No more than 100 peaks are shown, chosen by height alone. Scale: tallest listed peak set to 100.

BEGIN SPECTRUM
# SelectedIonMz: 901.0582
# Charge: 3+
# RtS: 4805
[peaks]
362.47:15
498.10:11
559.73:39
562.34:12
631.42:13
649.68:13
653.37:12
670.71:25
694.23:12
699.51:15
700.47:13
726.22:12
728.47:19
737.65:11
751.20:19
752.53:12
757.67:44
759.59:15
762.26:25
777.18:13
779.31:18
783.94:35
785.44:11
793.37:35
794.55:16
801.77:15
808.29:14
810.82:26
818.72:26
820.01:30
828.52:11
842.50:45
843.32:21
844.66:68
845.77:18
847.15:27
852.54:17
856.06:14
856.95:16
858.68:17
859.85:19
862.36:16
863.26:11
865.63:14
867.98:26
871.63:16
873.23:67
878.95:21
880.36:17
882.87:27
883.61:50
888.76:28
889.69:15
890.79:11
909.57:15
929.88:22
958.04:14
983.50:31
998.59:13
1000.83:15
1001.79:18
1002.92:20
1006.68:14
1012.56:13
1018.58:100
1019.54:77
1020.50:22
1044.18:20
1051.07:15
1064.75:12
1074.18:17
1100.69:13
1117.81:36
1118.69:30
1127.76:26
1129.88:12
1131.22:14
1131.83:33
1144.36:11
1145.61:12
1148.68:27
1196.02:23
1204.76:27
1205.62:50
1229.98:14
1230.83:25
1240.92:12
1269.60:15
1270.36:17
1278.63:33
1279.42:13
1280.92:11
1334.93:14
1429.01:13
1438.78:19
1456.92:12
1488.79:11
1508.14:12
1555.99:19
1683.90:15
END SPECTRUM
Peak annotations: 757.67 [y6] | 844.66 [y7 +S] | 1018.58 [y8 +C(pam)] | 1117.81 [y9 +V] | 559.73 [y9++] | 1230.83 [y21++] | 1148.68 [b10] | 1205.62 [b11 +G] | 1683.90 [b15] | 929.88 [b16++ +C(pam)] | 1074.18 [b19++ +SSD] | 1131.22 [b20++ +N] | 1204.76 [b21++ +F] | 631.42 [b6-NH3] | 783.94 [b14-H2O++] | 845.77 [y7 isotope] | 1118.69 [y9 isotope]
Possible sequences:
  KIGSM(ox)DELEEGESYVC(pam)SSDNFFK | secure, 99%
Precursor mass error: -1.6 ppm
Intensity explained: 27%
Bond coverage: 10 of 22
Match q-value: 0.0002
Taxon: Homo sapiens
Precursor neutral mass: 2700.153 Da
Residues whose order the peaks leave open: K1-I2, G3-E10, E12-Y14, S18-D19, F22-K23

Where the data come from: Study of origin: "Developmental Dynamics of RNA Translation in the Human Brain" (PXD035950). The material is from Homo sapiens. Sample conditions: material: neurons. The proteins were cleaved with trypsin. Note that the data were acquired on LTQ Orbitrap Velos with CID fragmentation. Fragment m/z values are accurate only to about 0.5.